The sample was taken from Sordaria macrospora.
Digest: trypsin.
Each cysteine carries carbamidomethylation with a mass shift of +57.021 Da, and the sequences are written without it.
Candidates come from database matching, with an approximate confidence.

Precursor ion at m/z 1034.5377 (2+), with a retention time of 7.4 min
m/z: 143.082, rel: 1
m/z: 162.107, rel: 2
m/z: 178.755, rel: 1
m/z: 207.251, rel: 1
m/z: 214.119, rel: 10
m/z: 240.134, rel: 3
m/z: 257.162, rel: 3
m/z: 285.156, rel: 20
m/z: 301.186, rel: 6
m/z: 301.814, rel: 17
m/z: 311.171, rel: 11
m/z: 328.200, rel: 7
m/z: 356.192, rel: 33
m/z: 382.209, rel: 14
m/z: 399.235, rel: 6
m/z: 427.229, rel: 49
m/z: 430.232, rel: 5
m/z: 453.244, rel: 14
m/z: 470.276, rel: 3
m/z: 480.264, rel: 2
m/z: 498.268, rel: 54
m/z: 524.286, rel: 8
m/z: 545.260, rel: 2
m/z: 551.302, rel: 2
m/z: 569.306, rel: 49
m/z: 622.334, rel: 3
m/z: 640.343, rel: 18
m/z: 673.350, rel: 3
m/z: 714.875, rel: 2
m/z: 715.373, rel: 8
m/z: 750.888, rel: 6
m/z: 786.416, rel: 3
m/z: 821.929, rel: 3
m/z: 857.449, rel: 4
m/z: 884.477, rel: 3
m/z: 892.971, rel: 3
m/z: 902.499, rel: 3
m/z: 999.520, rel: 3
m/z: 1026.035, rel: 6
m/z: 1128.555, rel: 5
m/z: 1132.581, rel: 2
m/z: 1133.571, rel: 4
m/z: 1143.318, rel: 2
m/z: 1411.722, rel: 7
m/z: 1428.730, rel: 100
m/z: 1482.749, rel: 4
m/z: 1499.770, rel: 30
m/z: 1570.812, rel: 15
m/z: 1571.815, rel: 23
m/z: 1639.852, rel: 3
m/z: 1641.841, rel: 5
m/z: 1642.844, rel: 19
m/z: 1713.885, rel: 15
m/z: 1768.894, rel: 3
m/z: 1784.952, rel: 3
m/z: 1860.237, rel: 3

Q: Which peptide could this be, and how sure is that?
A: AAAAAAAAAPAQTETKKDEGPK [high, 99%]

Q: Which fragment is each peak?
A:
| m/z | ion |
|---|---|
| 143.082 | b(2) |
| 214.119 | b(3) |
| 240.134 | internal-AAP |
| 257.162 | a(4) |
| 285.156 | b(4) |
| 301.186 | y(3) |
| 311.171 | internal-AAAP |
| 328.200 | a(5) |
| 356.192 | b(5) |
| 399.235 | a(6) |
| 427.229 | b(6) |
| 430.232 | y(4) |
| 470.276 | a(7) |
| 480.264 | b(7)-H2O |
| 498.268 | b(7) |
| 545.260 | y(5) |
| 551.302 | b(8)-H2O |
| 569.306 | b(8) |
| 622.334 | b(9)-H2O |
| 640.343 | b(9) |
| 673.350 | y(6) |
| 714.875 | y(13)²⁺ |
| 884.477 | y(8)-H2O |
| 902.499 | y(8) |
| 1026.035 | precursor-NH3²⁺ |
| 1132.581 | y(10) |
| 1411.722 | y(13)-NH3 |
| 1428.730 | y(13) |
| 1482.749 | y(14)-NH3 |
| 1499.770 | y(14) |
| 1570.812 | y(15) |
| 1571.815 | y(15) isotope |
| 1641.841 | y(16) |

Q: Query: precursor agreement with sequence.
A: Calculation gives m/z 1034.5371, hence an error of +0.6 ppm.

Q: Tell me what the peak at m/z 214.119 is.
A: The ion observed at m/z 214.119 is b(3). It represents the first 3 residues (AAA), charge 1+.

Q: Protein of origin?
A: Altered inheritance of mitochondria protein 21 (SMACR_03393, A0A8S8ZTY2), residues 816 to 837.

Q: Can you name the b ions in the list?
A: b2, b3, b4, b5, b6, b7, b8 and b9.